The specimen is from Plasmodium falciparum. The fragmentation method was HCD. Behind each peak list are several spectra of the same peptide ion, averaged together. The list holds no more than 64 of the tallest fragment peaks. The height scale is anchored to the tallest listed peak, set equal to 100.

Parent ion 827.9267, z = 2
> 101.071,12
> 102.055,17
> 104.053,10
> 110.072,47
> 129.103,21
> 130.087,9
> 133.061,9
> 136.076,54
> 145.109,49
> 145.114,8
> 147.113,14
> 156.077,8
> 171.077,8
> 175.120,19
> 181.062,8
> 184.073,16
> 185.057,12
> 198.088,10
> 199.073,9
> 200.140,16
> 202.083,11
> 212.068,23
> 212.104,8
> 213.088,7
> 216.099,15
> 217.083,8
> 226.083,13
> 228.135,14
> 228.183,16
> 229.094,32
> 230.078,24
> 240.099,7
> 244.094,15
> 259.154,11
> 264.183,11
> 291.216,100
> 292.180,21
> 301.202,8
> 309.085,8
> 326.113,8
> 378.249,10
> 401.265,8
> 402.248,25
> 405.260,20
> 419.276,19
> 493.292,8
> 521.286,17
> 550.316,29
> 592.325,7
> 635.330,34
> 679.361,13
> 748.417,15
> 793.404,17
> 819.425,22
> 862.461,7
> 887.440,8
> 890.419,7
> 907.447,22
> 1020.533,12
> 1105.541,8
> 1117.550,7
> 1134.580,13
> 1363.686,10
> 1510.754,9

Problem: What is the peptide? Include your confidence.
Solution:
  [iTRAQ4plex]-FTQNLNNEMQK[iTRAQ4plex] 99%

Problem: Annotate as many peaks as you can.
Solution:
101.071 imm. Q
102.055 imm. E
104.053 imm. M
145.109 tag ion
200.140 internal NL-CO
216.099 internal NE-CO
226.083 internal NE-H2O
228.135 internal NL
229.094 internal NN
244.094 internal NE
264.183 a1+
291.216 y1+
292.180 b1+
401.265 y2-H2O+
402.248 y2-NH3+
419.276 y2+
493.292 a3+
521.286 b3+
550.316 y3+
635.330 b4+
679.361 y4+
748.417 b5+
793.404 y5+
819.425 precursor-NH3++
862.461 b6+
890.419 y6-NH3+
907.447 y6+
1020.533 y7+
1105.541 b8+
1117.550 y8-NH3+
1134.580 y8+
1363.686 y10+

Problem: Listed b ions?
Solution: b1, b3, b4, b5, b6 and b8.

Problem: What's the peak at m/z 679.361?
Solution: The peak at m/z 679.361 is the ion y4+, which here means the last 4 residues (EMQK), charge 1+.

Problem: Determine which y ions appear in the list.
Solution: y1, y2, y3, y4, y5, y6, y7, y8 and y10.